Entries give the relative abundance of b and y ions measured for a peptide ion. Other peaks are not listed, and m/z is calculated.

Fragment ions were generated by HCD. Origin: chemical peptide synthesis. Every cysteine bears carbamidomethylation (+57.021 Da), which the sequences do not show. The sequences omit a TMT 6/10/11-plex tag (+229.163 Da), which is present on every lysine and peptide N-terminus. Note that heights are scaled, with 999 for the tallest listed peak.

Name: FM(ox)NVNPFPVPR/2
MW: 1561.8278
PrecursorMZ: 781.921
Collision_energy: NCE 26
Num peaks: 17
175.1190 312 y1
272.1717 724 y2
371.2401 62 y3
377.2386 837 b1
468.2929 737 y4
524.2740 212 b2
615.3613 87 y5
638.3170 275 b3
712.4141 999 y6
737.3854 637 b4
826.4570 749 y7
851.4283 949 b5
925.5254 212 y8
1039.5684 387 y9
1095.5494 912 b7
1186.6038 300 y10
1291.6707 699 b9

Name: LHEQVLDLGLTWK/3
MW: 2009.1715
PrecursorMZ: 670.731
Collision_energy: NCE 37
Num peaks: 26
240.6602 30 b2^2+
305.1815 100 b3^2+
332.2050 10 y3^2+
343.2543 70 b1
369.2108 999 b4^2+
376.2757 440 y1
418.7450 460 b5^2+
475.2870 80 b6^2+
480.3132 160 b2
532.8005 619 b7^2+
562.3550 470 y2
589.3425 30 b8^2+
609.3558 240 b3
617.8533 90 b9^2+
663.4027 430 y3
737.4144 190 b4
776.4868 90 y4
833.5082 250 y5
836.4828 120 b5
946.5923 50 y6
949.5668 40 b6
1061.6193 60 y7
1064.5938 120 b7
1174.7034 20 y8
1177.6779 20 b8
1234.6993 40 b9

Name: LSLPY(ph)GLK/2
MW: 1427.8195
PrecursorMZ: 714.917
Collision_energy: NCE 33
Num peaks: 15
343.2543 390 b1
376.2757 250 y1
430.2863 529 b2
443.7355 120 y5^2+
489.3598 40 y2
500.2775 20 y6^2+
543.3704 859 b3
546.3813 80 y3
789.4109 20 y4
883.4528 20 b5
886.4637 999 y5
940.4742 30 b6
999.5477 170 y6
1053.5583 80 b7
1086.5798 260 y7